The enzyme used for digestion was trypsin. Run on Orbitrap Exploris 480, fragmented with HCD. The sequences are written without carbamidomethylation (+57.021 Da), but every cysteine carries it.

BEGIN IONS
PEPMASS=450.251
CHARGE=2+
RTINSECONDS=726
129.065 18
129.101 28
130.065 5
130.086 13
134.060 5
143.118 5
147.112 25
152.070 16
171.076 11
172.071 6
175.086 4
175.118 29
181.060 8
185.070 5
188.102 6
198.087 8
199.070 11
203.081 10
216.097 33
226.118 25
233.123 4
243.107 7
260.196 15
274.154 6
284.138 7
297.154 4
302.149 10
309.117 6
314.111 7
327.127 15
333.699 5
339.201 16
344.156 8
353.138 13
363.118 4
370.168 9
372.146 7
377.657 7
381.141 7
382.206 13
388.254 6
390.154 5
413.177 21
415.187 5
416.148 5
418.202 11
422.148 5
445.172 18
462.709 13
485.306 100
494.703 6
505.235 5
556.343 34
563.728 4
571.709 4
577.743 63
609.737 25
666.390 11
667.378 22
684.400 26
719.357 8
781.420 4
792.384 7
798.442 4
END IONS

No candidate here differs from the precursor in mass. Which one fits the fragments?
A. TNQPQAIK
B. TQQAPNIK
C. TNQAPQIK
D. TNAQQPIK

The peptide is TNQAPQIK (C). Looking at matched b and y ions, we get 7 for A, 3 for B, 10 for C and 7 for D.

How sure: 0.99
Fragment annotation:
* 129.101 = y1-H2O
* 130.086 = y1-NH3
* 147.112 = y1
* 188.102 = a2
* 198.087 = b2-H2O
* 199.070 = b2-NH3
* 216.097 = b2
* 260.196 = y2
* 297.154 = internal QAP
* 327.127 = b3-NH3
* 339.201 = internal PQI
* 344.156 = b3
* 388.254 = y3
* 415.187 = b4
* 485.306 = y4
* 556.343 = y5
* 667.378 = y6-NH3
* 684.400 = y6
* 781.420 = y7-NH3
* 798.442 = y7